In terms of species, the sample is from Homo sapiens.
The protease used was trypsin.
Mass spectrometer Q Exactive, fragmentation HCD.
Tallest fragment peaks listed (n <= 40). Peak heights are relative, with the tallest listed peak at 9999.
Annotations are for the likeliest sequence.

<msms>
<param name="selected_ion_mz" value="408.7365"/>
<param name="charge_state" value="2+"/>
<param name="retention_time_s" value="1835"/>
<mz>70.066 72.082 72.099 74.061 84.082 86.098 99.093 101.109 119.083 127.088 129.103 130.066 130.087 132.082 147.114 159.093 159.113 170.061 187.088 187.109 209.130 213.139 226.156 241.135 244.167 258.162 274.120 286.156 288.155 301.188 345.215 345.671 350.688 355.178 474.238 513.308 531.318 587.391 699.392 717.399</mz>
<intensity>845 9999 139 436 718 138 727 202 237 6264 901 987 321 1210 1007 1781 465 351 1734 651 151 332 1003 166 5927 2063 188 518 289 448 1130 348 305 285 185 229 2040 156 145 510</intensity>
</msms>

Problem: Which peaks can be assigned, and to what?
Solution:
147.11,y1 +K
244.17,y2 +P
345.22,y3 +T
531.32,y5 +SV
717.40,y6 +W
286.16,b2 +VW
129.10,y1-H2O
130.09,y1-NH3
226.16,y2-H2O
513.31,y5-H2O
699.39,y6-H2O
350.69,y6-NH3^2
355.18,b3-H2O
258.16,a2
159.11,int. SV-CO
187.11,int. SV
274.12,int. WS
288.16,int. SVT
474.24,int. WSVT
70.07,P immonium
72.08,V immonium
74.06,T immonium
84.08,K-NH3 immonium
101.11,K immonium
159.09,W immonium

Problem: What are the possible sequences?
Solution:
- VWSVTPK (confidence 99%)

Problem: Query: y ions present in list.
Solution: y1, y2, y3, y5 and y6.

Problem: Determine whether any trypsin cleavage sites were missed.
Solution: Missed sites: 0.

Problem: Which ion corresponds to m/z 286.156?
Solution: That's b2 at m/z 286.156, in other words the first 2 residues (VW), charge 1+.